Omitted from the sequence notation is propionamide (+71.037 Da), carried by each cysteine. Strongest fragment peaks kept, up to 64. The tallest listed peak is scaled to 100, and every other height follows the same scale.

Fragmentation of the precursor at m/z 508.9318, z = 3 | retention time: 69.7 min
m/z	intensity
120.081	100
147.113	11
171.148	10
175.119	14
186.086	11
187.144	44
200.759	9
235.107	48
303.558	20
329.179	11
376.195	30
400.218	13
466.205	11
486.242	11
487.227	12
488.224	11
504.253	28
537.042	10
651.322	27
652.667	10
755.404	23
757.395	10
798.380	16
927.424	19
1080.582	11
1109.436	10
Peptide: TINAVVEFFQSNR
Certainty: confident
Elemental formula: C68H105N19O21; Calculated monoisotopic mass: 1523.7732 Da; Error: +0.2 ppm; Explained intensity: 64%; Protein: Vacuolar protein sorting 13 homolog C (VPS13C, E1BPX1); Protein positions: 640-652; Species: Bos taurus
Ions assigned:
120.081: imm F
187.144: a2
376.195: y3
504.253: y4
651.322: y5
927.424: y7
798.380: y6
175.119: y1
400.218: b4
487.227: y4-NH3
329.179: b3
186.086: int(NA)
486.242: y4-H2O

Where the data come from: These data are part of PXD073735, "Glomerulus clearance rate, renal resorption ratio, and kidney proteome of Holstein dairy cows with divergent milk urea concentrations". The sample material stems from Bos taurus. Sample conditions: strain: German Holstein; material: kidney cortex and medulla; medium: total mixed ration, 15% crude protein. Proteins were proteolysed with trypsin. Note that the instrument was Q Exactive HF.